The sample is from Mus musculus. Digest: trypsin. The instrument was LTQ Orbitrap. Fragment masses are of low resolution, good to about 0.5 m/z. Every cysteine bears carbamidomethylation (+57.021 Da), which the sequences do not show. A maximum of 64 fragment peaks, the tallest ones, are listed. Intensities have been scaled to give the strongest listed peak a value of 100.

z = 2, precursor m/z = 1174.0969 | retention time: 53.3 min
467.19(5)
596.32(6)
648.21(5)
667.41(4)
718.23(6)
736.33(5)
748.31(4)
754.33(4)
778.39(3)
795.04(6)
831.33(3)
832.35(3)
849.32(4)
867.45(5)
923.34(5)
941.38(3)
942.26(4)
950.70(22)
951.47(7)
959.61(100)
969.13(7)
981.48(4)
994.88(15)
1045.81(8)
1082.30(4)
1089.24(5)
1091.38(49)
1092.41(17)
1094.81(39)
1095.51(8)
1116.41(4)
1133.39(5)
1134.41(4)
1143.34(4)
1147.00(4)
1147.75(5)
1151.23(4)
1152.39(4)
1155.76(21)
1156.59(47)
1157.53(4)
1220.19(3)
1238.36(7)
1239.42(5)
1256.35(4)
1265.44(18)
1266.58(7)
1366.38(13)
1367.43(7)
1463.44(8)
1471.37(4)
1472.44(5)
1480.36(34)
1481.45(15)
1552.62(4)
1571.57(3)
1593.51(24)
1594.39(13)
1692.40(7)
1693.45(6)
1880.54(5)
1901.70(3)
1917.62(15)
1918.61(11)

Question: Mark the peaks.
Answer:
467.19: y4
736.33: b8-H2O
754.33: b8
795.04: y7
849.32: b9-H2O
867.45: b9
923.34: y8
950.70: y18-H2O^2 or y18-NH3^2
959.61: y18^2
981.48: b10
994.88: y19^2
1045.81: y20^2
1082.30: b11
1091.38: y10
1092.41: y10 M+1
1151.23: b12-H2O
1238.36: b13-H2O
1256.35: b13
1265.44: y12
1266.58: y12 M+1
1366.38: y13
1367.43: y13 M+1
1463.44: y14-NH3
1480.36: y14
1481.45: y14 M+1
1552.62: b16
1593.51: y15
1594.39: y15 M+1
1880.54: b19
1917.62: y18
1918.61: y18 M+1

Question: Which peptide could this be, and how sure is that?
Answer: LGSTAPQVLNTSSPAQQAENEAK(+6), 99%

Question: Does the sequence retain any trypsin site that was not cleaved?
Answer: The peptide contains none.

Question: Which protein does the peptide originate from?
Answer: NSFL1 cofactor p47 (Nsfl1c, Q9CZ44), residues 260 to 282.